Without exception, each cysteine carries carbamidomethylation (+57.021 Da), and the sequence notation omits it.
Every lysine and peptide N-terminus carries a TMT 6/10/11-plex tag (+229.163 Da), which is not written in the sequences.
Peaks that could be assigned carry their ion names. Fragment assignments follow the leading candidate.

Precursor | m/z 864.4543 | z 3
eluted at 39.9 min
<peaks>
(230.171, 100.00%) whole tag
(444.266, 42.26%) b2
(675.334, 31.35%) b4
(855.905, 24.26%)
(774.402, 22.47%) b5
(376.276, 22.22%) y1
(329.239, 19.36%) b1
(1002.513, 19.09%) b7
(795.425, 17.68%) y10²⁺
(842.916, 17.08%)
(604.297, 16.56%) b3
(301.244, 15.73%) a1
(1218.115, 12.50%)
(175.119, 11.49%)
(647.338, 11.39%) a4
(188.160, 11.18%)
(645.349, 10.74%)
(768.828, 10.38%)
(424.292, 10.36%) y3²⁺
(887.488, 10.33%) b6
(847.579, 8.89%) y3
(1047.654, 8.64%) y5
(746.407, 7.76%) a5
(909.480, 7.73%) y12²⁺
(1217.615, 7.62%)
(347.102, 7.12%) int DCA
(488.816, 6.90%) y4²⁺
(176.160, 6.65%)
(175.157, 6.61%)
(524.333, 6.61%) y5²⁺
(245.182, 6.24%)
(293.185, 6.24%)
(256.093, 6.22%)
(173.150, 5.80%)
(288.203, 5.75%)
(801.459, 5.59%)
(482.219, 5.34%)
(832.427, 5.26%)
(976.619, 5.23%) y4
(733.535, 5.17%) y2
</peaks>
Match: VDCAVLDCED(-18.01)GVAENKK
Assignment confidence: 75%
Also possible: VDCAVLDCE(-18.01)DGVAENKK - 10%
From protein: Citramalyl-CoA lyase, mitochondrial (Clybl, Q8R4N0)

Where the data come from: Sample source (organism): Mus musculus. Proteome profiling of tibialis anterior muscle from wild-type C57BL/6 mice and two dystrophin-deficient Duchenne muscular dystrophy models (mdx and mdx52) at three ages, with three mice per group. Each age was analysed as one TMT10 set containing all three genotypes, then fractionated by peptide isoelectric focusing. Peptides were generated by digestion with trypsin. Peptides were fragmented with HCD and the spectra were recorded on Q Exactive.